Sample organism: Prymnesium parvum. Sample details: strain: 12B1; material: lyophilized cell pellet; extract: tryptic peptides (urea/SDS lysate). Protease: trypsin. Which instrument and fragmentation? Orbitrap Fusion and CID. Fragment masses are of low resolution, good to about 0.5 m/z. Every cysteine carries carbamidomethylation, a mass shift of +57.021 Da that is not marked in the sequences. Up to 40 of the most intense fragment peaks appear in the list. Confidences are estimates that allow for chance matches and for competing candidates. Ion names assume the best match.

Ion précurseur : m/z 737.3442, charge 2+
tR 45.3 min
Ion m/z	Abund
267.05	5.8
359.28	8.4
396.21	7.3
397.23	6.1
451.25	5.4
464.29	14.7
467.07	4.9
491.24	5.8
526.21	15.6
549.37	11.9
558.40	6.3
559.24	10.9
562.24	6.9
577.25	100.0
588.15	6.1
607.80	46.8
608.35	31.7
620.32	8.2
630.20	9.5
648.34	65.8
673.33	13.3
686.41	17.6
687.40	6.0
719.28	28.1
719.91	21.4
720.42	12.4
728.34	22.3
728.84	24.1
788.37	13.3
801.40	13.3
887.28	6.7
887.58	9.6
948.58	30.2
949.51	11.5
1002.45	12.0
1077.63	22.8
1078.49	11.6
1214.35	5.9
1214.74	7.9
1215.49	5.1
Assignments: y3+ (359.28); y5+ (558.40); y6+ (686.41); y7+ (801.40); y8+ (948.58); y9+ (1077.63); y10+ (1214.74); y10++ (607.80); b3+ (397.23); b4+ (526.21); b5+ (673.33); b6+ (788.37); precursor-H2O++ (728.34); y6+ M+1 (687.40); y8+ M+1 (949.51); y9+ M+1 (1078.49)
Hits:
1) MQHEFDQAQLAR (99%)
PTMs: none
Mass error: -6.2 ppm
Explained intensity: 38%
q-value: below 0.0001
From protein: PH domain-containing protein (AB1Y20_002775, A0AB34JCS0)
Position in protein: 241-252
Observed mass: 1472.674 Da